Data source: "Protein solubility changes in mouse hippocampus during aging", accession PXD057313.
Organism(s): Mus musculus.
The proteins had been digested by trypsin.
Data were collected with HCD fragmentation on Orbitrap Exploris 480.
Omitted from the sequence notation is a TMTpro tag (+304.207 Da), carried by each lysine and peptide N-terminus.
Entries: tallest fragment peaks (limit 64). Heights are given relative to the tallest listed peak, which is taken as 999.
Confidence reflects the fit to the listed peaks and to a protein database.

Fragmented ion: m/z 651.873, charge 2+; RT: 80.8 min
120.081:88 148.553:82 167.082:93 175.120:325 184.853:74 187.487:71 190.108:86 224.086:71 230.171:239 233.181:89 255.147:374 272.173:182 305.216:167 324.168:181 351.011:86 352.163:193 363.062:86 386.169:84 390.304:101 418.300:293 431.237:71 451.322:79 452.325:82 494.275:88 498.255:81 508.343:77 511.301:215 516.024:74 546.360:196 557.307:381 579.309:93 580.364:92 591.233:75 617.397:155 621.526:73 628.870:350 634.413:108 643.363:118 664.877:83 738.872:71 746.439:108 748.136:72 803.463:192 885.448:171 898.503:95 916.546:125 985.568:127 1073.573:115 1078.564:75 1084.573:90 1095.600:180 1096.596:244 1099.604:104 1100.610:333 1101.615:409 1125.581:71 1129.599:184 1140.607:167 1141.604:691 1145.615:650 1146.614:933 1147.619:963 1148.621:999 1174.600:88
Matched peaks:
557.307	y5
175.120	y1
418.300	b1
546.360	b3
885.448	y9
305.216	cleaved tag
617.397	b4
643.363	p-NH3²⁺
746.439	b5
390.304	a1
Top candidate: LAGAELPGDR
Estimated probability: 85%
Modified residues: only the fixed ones | Elemental formula: C50[13C]7H96N14[15N]2O18 | Calculated mass: 1301.7264 Da | Explained intensity: 16% | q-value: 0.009 | Protein's organism: Mus musculus | Neutral mass: 1301.731 Da